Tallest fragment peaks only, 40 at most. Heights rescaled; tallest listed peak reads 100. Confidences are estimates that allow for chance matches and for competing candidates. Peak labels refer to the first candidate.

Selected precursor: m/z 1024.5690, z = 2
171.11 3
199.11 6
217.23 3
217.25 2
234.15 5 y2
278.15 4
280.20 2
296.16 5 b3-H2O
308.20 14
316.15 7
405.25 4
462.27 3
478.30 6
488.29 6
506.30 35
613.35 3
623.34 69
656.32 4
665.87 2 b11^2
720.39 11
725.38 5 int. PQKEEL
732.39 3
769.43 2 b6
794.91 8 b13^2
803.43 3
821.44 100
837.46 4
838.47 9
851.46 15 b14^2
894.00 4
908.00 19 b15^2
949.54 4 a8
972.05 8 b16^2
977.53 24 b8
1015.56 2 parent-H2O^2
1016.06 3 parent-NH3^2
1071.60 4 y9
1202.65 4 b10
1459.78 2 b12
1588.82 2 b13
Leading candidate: ALEWIRAHPQKEELIKS (confidence 99%)
Modified residues: none; Precursor mass error: +1.0 ppm; Share of listed intensity explained: 27%; Bonds covered: 9 of 16; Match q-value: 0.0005; Precursor neutral mass: 2047.123 Da; Order taken from the database: A1-R6, A7-H8, P9-Q10

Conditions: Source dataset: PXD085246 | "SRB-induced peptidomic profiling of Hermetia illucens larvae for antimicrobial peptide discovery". Biological source: Hermetia illucens. Conditions of this sample: material: whole larvae; time: fifth-instar larvae, 24 h after challenge; treatment: untreated control; extract: 8 M urea lysate, ultrafiltration filtrate (peptides). Prep note: protease digestion skipped. Which instrument and fragmentation? Q Exactive HF-X and HCD.